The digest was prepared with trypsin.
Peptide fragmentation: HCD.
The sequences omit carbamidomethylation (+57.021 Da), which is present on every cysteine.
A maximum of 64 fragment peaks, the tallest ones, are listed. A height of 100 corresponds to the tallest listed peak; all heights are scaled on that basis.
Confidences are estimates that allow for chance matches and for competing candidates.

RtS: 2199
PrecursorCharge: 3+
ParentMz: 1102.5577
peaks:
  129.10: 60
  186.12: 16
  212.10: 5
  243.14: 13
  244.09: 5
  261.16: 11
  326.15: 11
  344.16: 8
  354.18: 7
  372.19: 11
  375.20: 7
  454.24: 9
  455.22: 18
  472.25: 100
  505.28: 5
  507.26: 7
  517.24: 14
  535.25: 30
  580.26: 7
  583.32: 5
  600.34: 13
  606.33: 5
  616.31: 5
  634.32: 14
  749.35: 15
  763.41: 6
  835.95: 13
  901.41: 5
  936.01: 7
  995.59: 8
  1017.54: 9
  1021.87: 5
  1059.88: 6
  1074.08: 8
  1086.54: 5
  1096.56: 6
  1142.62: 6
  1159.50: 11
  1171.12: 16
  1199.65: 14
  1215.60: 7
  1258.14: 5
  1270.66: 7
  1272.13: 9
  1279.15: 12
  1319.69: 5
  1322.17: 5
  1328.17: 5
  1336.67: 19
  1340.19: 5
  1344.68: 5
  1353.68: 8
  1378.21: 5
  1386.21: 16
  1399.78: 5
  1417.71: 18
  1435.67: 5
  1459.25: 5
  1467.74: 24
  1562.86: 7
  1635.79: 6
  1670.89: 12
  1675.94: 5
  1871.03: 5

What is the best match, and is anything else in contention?
[+42.0106]-SGGKYVDSEGHLYTVPIREQGNIYKPNNK
Certainty: 0.99

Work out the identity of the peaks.
129.10,y1-H2O
186.12,int. GK
212.10,int. PN
243.14,y2-H2O
244.09,b3
261.16,y2
326.15,int. PNN
354.18,b4-H2O
372.19,b4
375.20,y3
454.24,y4-H2O
455.22,y4-NH3
472.25,y4
507.26,a5
517.24,b5-H2O
535.25,b5
580.26,b11 2+
583.32,y5-NH3
600.34,y5
606.33,a6
616.31,b6-H2O
634.32,b6
749.35,b7
763.41,y6
835.95,y14 2+
936.01,y16 2+
1017.54,y17 2+
1074.08,y18 2+
1096.56,precursor-H2O 3+
1142.62,y19 2+
1159.50,b11
1171.12,y20 2+
1215.60,b22 2+
1270.66,y22-NH3 2+
1272.13,b23 2+
1279.15,y22 2+
1328.17,y23-NH3 2+
1336.67,y23 2+
1386.21,y24 2+
1417.71,b25 2+
1467.74,y25 2+
1670.89,y14
1871.03,y16

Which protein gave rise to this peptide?
Caveolin-1 (CAV1, Q03135), residues 2 to 30.

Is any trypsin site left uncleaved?
Yes: after K4 and R18 (2 in all).

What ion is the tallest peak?
The identity of the m/z 472.25 peak is y4: the last 4 residues (PNNK), charge 1+.